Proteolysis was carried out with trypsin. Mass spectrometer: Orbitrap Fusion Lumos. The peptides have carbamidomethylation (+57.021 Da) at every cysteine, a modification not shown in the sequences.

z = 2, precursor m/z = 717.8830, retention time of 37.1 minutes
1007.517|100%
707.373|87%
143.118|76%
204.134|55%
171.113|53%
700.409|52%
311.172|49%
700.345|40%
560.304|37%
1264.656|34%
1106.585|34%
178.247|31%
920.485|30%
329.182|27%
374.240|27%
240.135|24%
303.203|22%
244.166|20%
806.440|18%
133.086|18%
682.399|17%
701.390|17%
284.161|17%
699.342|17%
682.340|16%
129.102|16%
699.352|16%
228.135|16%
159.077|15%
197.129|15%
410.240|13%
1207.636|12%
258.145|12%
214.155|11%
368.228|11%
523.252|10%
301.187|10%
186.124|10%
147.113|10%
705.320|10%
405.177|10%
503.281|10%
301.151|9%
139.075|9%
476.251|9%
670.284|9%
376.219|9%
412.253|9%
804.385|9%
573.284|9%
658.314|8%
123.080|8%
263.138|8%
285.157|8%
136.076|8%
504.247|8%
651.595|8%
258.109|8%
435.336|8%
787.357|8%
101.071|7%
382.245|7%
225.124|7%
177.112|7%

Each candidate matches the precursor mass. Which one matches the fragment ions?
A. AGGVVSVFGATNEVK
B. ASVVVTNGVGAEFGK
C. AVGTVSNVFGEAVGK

Option: C; peptide: AVGTVSNVFGEAVGK. Looking at matched b and y ions, we get 2 for A, 5 for B and 16 for C.

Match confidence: 99%
Peaks accounted for:
147.113 → y1
204.134 → y2
303.203 → y3
374.240 → y4
503.281 → y5
560.304 → y6
707.373 → y7
806.440 → y8
920.485 → y9
1007.517 → y10
1106.585 → y11
1207.636 → y12
1264.656 → y13
171.113 → b2
228.135 → b3
329.182 → b4
129.102 → y1-H2O
186.124 → y2-H2O
311.172 → b4-H2O
410.240 → b5-H2O
143.118 → a2
301.187 → a4
159.077 → int GT
240.135 → int VGT-H2O
258.109 → int GEA
258.145 → int VGT
301.151 → int VSN
405.177 → int FGEA